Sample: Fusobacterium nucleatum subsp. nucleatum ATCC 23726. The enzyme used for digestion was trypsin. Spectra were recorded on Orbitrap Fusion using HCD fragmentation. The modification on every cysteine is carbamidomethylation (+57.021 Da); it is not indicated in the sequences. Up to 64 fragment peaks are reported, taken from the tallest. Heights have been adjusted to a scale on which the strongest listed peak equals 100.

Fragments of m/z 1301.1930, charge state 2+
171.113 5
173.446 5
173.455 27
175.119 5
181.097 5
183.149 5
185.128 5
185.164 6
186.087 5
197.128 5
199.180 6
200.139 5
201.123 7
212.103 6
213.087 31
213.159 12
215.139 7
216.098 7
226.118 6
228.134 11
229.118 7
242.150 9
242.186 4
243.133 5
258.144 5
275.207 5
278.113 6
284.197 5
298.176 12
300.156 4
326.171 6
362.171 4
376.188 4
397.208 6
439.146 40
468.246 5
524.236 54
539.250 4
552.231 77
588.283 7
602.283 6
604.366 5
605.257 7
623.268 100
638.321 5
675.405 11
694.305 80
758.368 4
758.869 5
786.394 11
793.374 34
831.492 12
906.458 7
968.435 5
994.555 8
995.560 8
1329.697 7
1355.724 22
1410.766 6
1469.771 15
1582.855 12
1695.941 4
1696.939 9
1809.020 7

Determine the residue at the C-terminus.
Lysine, K.

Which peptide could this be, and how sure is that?
- (pyro)-QDPDIAAVLIINPTYYGVATDIKK 99%

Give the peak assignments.
| m/z | ion |
|---|---|
| 171.11 | internal AV |
| 185.13 | internal IA |
| 185.16 | internal VL-CO |
| 200.14 | internal IN-CO |
| 201.12 | internal DI-CO |
| 212.10 | internal NP |
| 213.09 | internal DP |
| 213.16 | internal VL |
| 228.13 | internal IN |
| 229.12 | internal DI |
| 242.15 | internal AAV |
| 242.19 | internal IK |
| 275.21 | y2 |
| 284.20 | internal AVL |
| 300.16 | internal DIA |
| 326.17 | internal PDI |
| 362.17 | internal PTY |
| 397.21 | internal PDIA |
| 439.15 | b4 |
| 468.25 | internal PDIAA |
| 524.24 | a5 |
| 552.23 | b5 |
| 604.37 | y5 |
| 605.26 | b6-H2O |
| 623.27 | b6 |
| 675.41 | y6 |
| 694.31 | b7 |
| 793.37 | b8 |
| 831.49 | y8 |
| 906.46 | b9 |
| 994.56 | y9 |
| 995.56 | y9 13C |
| 1355.72 | y12 |
| 1469.77 | y13 |
| 1582.86 | y14 |
| 1695.94 | y15 |
| 1696.94 | y15 13C |
| 1809.02 | y16 |

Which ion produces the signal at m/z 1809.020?
The ion y16 gives the peak at m/z 1809.020; it corresponds to the last 16 residues (LIINPTYYGVATDIKK), charge 1+.